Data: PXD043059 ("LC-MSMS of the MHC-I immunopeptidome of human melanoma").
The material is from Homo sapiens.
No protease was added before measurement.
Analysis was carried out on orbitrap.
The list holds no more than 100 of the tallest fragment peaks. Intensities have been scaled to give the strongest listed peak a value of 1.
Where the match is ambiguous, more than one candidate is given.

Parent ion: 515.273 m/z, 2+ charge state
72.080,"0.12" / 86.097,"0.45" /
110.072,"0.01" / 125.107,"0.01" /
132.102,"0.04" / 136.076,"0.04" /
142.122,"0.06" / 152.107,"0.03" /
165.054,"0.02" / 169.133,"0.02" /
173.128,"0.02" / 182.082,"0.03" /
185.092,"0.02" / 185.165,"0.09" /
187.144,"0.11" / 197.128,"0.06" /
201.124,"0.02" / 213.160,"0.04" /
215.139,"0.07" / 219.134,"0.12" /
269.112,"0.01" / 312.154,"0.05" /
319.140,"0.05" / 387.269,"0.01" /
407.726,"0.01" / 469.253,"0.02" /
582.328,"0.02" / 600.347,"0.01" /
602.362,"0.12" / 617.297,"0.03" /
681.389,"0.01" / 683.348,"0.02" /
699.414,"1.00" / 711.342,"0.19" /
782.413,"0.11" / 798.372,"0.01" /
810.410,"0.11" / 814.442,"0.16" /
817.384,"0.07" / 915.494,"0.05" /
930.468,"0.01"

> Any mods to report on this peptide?
Nope.

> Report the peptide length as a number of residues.
Length: 9 residues.

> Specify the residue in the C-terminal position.
Tyrosine, Y.

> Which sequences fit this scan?
VLAEVAQHY [99%]

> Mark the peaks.
| m/z | ion |
|---|---|
| 182.08 | y1 |
| 319.14 | y2 |
| 817.38 | y7 |
| 930.47 | y8 |
| 213.16 | b2 |
| 185.17 | a2 |
| 72.08 | immonium V |
| 86.10 | immonium L/I |
| 110.07 | immonium H |
| 136.08 | immonium Y |

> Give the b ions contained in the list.
b2.

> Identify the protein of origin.
Ras GTPase-activating-like protein IQGAP1 (IQGAP1, P46940), residues 571 to 579.